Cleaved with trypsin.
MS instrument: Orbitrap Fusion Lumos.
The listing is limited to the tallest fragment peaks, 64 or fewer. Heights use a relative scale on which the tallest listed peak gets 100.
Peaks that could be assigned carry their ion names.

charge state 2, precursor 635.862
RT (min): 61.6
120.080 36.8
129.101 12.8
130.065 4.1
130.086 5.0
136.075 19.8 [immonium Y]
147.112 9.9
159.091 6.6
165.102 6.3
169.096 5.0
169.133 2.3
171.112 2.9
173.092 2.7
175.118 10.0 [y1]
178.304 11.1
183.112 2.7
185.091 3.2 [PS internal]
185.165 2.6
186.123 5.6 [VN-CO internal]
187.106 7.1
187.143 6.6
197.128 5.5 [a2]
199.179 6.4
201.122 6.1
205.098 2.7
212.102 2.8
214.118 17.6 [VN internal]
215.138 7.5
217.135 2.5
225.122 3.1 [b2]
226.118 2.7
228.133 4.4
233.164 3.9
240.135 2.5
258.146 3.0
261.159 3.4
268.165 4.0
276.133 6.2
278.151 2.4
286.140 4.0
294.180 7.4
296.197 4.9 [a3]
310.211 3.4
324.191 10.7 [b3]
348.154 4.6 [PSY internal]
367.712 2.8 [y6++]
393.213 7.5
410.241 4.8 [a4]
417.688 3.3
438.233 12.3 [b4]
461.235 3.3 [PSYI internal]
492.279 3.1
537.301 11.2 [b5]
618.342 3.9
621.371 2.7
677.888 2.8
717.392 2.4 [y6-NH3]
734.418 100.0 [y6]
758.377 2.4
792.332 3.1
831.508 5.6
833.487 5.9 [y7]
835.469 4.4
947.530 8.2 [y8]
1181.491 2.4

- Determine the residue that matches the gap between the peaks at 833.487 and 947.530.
  Gap of 114.043 observed, consistent with residue mass 114.043 for asparagine (N).

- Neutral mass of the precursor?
  A neutral mass of 1269.709 Da follows from (m/z − 1.00728) × 2.

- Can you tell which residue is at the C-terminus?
  Arginine (R).

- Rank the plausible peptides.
  [Gln->pyro-Glu]-QLVNVPSYIVR 95%

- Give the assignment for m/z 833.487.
  Peak at m/z 833.487, assigned y7: the last 7 residues (VPSYIVR), charge 1+.

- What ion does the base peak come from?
  That's y6 at m/z 734.418, in other words the last 6 residues (PSYIVR), charge 1+.

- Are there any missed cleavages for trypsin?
  No, none.

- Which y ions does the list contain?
  y1, y6, y7 and y8.